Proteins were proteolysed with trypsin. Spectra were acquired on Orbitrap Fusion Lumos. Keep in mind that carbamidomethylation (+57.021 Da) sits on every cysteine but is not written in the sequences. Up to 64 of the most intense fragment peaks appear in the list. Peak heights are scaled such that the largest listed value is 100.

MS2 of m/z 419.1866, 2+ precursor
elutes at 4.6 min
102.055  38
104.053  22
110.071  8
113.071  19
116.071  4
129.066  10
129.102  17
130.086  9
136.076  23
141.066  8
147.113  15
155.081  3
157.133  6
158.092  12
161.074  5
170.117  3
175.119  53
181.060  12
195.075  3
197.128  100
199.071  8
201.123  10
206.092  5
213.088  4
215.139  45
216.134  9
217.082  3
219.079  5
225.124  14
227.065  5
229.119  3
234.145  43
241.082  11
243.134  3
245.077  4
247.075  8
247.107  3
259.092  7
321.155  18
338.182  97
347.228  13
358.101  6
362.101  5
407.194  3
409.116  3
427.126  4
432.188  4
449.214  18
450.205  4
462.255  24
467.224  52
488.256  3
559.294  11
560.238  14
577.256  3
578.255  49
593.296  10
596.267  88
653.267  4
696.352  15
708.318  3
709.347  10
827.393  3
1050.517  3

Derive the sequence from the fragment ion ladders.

The precursor appears at m/z 419.1866 with charge 2+; its neutral mass is 836.359 Da.

With water plus a proton (19.018) as the starting point, the y ladder from the C-terminus reads:
y1 147.113: +128.095 = K
y2 234.145: +87.032 = S
y3 347.228: +113.083 = L/I
y4 462.255: +115.027 = D
y5 593.296: +131.041 = M
y6 708.318: +115.022 = D
Beyond the last y ion, up to the whole peptide (MH+): 129.05 = E

Match: EDMDISK, calculated mass 836.359 Da. Note that the steps do not separate L from I.

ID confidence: confident
Assigned peaks: 234.145 y2 | 102.055 a1 | 462.255 y4 | 104.053 imm. M | 129.102 y1-H2O | 147.113 y1 | 347.228 y3 | 593.296 y5 | 130.086 y1-NH3 | 216.134 y2-H2O | 227.065 b2-H2O | 245.077 b2 | 217.082 a2 | 708.318 y6